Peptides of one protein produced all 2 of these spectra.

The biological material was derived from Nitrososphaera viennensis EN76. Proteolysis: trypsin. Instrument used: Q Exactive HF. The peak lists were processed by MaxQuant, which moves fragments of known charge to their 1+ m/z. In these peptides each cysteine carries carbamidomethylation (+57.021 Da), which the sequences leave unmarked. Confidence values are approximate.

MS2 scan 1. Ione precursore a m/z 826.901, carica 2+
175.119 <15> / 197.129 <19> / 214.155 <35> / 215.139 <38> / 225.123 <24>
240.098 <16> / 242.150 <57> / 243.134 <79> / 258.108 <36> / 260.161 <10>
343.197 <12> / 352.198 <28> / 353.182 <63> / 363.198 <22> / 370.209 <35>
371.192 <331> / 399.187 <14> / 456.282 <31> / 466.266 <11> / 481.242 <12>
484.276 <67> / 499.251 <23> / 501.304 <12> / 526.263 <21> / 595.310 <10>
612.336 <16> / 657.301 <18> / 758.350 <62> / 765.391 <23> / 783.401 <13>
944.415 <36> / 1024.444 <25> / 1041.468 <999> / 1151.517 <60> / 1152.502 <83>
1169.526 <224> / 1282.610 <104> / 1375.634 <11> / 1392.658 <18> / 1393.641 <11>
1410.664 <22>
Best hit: LEQIQPGETMYSTR, almost certain
Fragment matches:
1041.468	y9
371.192	b3
1169.526	y10
1282.610	y11
1152.502	y10-17
243.134	b2
484.276	b4
353.182	b3-18
758.350	y6
1151.517	y10-18
242.150	internal QI
215.139	a2
944.415	y8
258.108	internal EQ
214.155	internal QI-28
370.209	internal QIQ
456.282	a4
1024.444	y9-17
225.123	b2-18
499.251	internal EQIQ
1410.664	y12
363.198	y3
526.263	y4
657.301	y5
1392.658	y12-18
612.336	b5
240.098	internal EQ-18
175.119	y1
343.197	a3
466.266	b4-18
1393.641	y12-17
595.310	b5-17

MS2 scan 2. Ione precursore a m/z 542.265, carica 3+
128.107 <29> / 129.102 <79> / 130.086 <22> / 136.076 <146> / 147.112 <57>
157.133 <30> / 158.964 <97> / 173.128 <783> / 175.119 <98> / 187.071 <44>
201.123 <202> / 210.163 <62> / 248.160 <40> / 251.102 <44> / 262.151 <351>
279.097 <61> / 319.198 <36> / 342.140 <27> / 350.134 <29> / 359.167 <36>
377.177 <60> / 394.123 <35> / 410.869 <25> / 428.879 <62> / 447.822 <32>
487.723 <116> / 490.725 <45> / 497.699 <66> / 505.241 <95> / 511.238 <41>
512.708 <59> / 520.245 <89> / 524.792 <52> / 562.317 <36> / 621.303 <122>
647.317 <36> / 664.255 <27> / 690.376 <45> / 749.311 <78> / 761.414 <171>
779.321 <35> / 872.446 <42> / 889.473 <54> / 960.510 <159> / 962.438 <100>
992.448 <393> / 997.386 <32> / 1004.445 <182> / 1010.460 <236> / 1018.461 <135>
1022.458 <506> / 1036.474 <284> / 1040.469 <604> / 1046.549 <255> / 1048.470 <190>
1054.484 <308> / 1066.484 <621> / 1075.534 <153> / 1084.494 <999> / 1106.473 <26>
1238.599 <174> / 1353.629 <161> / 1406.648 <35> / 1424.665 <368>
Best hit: SLADYDAQAQKDATK, almost certain
Fragment matches:
173.128	a2
1424.665	y13
201.123	b2
1238.599	y11
761.414	y7
1353.629	y12
960.510	y9
1075.534	y10
136.076	imm Y
129.102	y1-18
147.112	y1
889.473	y8
690.376	y6
872.446	y8-17
248.160	y2
562.317	y5
319.198	y3
1406.648	y13-18
394.123	internal DYD
350.134	internal ADY
130.086	y1-17

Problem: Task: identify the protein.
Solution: Beta propeller domain containing protein (NVIE_002220, A0A060HML7).

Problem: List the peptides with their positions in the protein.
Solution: SLADYDAQAQKDATK (431-445), LEQIQPGETMYSTR (518-531).

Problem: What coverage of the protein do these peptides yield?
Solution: Sequence coverage: 29/766 residues, 4%.